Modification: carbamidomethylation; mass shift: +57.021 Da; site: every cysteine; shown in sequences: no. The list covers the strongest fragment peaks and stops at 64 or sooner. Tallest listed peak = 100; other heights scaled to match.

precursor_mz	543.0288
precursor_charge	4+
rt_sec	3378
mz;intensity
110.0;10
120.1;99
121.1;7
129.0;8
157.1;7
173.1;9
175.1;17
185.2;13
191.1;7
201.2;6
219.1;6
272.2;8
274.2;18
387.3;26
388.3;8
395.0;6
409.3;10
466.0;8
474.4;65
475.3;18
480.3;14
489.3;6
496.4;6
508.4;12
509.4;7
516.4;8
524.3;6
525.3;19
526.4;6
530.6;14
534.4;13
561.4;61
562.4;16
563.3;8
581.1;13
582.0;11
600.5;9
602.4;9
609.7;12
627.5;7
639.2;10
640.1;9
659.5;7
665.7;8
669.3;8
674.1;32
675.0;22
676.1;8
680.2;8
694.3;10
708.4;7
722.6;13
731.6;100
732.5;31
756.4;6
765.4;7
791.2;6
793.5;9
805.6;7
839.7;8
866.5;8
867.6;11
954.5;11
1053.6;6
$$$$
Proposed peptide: LASHVSVVHETGEDFSSLVR
Estimated probability: 99%
Elemental formula: C94H149N27O32
Calculated mass: 2168.0862 Da
Precursor error: -0.0 ppm
Bond coverage: 17 of 19
Taxon: Toxoplasma gondii
Neutral mass: 2168.086 Da
Order not fixed by the main ion series: L1-A2, S6-V7
Fragment assignments:
ion	m/z
b14++	731.6
imm F	120.1
y4	474.4
y5	561.4
b13++	674.1
y3	387.3
y2	274.2
y4 isotope	475.3
y1	175.1
y5 isotope	562.4
b10++	530.6
a5	480.3
b11++	581.1
b14-H2O++	722.6
b2	185.2
b5	508.4
b12++	609.7
imm H	110.0
b4	409.3
b7	694.3
b12-H2O++	600.5
b8	793.5
b16-H2O++	839.7
y3 isotope	388.3
b9++	466.0
b3	272.2
y6	708.4

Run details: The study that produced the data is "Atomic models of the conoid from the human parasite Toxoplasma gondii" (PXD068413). Sample source (organism): Toxoplasma gondii. Protease for the digest: trypsin. What were the spectra measured on? Orbitrap Eclipse. The fragment scans are low resolution (about ±0.5 m/z).